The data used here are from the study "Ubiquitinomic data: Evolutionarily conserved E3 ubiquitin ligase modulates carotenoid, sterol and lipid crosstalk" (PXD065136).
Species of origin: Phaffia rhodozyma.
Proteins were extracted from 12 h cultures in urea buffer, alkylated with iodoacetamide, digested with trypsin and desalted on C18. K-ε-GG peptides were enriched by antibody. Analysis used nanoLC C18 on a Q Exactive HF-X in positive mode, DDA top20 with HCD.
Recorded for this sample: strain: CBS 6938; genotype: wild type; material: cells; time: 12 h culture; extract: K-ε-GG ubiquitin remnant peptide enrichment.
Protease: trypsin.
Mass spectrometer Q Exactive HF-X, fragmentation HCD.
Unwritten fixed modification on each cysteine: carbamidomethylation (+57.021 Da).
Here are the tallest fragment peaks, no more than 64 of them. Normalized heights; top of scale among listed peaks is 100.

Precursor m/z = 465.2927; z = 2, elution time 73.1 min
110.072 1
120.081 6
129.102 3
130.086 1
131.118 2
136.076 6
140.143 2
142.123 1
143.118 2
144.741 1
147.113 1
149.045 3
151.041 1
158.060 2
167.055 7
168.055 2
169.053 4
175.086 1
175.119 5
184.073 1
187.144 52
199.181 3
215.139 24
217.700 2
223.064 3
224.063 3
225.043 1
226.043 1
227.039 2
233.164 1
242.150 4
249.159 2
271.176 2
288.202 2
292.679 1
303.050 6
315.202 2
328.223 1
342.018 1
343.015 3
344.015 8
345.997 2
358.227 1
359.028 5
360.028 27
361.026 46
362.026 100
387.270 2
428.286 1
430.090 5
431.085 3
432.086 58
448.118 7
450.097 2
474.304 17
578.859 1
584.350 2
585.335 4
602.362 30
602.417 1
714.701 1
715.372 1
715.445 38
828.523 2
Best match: TLIQSVLR, probability 99%
Mods: none
Monoisotopic mass: 928.5706 Da
Mass error: +0.3 ppm
Intensity explained: 34%
Backbone bonds with an ion: 7 of 7
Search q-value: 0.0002
Observed mass: 928.571 Da
Peak assignments:
- y_1, 175.119
- y_2, 288.202
- y_3, 387.270
- y_4, 474.304
- y_5, 602.362
- y_6, 715.445
- y_6^2, 358.227
- y_7, 828.523
- b_2, 215.139
- b_3, 328.223
- y_2-17, 271.176
- y_5-18, 584.350
- y_5-17, 585.335
- y_5-18^2, 292.679
- a_2, 187.144